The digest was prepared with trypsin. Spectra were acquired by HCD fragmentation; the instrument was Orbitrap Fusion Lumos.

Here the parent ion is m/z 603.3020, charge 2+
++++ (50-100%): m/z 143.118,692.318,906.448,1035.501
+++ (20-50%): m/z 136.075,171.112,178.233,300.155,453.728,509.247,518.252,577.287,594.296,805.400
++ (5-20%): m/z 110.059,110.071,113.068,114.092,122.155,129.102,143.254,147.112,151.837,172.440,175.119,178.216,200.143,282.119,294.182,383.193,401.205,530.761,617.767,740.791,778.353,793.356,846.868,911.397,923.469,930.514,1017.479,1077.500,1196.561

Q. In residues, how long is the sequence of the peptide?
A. 10 residues.

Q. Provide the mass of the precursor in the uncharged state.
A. Taking the proton mass 1.00728 off the m/z and then multiplying by 2 gives 1204.589 Da.

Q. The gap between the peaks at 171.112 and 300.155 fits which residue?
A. The gap amounts to 129.043; the matching residue is glutamate (E) at residue mass 129.043.

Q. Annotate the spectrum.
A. 906.448 y7, 143.118 a2, 692.318 y5, 1035.501 y8, 518.252 y8++, 805.400 y6, 509.247 y8-H2O++, 594.296 prec-H2O++, 171.112 b2, 453.728 y7++, 577.287 y4, 300.155 b3, 129.102 y1-H2O, 401.205 b4, 1017.479 y8-H2O, 383.193 b4-H2O, 147.112 y1

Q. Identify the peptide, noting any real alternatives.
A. GLETLDNC[+57.0215]RK (0.99)

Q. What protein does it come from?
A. N-acetylglucosamine-1-phosphotransferase subunit gamma (Gnptg, Q6S5C2), residues 238 to 247; number of other genes with the same peptide: 1.